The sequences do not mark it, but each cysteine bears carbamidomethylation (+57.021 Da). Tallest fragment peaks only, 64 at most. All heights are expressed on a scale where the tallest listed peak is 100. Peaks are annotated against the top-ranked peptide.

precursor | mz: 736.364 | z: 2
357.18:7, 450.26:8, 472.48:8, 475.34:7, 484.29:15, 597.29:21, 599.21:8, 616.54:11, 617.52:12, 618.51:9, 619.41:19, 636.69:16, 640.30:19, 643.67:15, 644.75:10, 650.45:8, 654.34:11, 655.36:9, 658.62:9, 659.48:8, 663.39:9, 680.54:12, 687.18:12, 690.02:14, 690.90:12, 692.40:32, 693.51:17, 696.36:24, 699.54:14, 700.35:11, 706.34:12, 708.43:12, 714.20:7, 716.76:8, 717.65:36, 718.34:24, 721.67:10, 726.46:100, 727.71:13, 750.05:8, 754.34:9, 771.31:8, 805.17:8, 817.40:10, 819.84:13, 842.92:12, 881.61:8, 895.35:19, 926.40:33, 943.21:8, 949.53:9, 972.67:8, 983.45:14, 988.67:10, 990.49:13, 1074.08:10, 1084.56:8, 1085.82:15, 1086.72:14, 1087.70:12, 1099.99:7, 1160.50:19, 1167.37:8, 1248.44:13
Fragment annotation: 484.29 = y4; 597.29 = y5; 726.46 = y6; 926.40 = y8; 1248.44 = b11
Best match: VSAQCLSEIEMAK(+6.02)
Confidence in the match: high, 99%
Modifications: a heavy SILAC label on K13
Calculated mass: 1470.7154 Da
Bonds covered: 5 of 12
Observed mass: 1470.713 Da
Residues the ladder does not order: V1-C5, L6-S7, E10-M11, A12-K13

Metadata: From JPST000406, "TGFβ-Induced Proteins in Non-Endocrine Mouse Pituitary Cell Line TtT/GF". The sample was sourced from Mus musculus. The sample: strain: TtT/GF; material: cultured cells; silac mix: vehicle (light) and TGFβ (heavy); fraction: fraction 4. The proteins had been digested by trypsin. Spectra from LTQ Orbitrap. Expect fragment mass errors of up to 0.5 m/z.